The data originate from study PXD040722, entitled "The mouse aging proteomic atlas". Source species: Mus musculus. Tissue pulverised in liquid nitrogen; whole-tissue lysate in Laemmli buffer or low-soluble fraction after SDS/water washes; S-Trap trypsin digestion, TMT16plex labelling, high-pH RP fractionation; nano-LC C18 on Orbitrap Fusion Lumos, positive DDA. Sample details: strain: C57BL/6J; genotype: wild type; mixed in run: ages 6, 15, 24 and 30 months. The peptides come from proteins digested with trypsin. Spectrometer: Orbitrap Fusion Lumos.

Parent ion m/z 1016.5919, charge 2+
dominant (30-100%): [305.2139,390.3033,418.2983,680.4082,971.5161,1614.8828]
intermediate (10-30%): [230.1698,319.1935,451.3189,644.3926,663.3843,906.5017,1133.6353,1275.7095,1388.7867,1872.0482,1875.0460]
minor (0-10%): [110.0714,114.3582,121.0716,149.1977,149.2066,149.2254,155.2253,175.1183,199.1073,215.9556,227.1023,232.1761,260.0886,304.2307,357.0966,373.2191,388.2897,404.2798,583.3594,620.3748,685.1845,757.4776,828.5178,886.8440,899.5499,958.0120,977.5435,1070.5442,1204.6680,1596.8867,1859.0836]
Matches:
1. [TMTpro]-LPELAAGVAPEPPLPTR (prob. 99%)
Molecular formula: C87[13C]7H155N21[15N]2O26
Mass error: +0.2 ppm
Bond coverage: 11 of 16
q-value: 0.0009
Residues whose order the peaks leave open: P2-E3, G7-V8, P10-E11, P13-L14, P15-T16
Ion assignments: y1 175.12, y3 373.22, y5 583.36, y6 680.41, y8 906.50, y9 977.54, y11 1133.64, y12 1204.67, y13 1275.71, y14 1388.79, y16 1614.88, b1 418.30, b3 644.39, b4 757.48, b5 828.52, b6 899.55, y6-NH3 663.38, y16-H2O 1596.89, a1 390.30, internal PT 199.11, internal PE 227.10, cleaved tag 305.21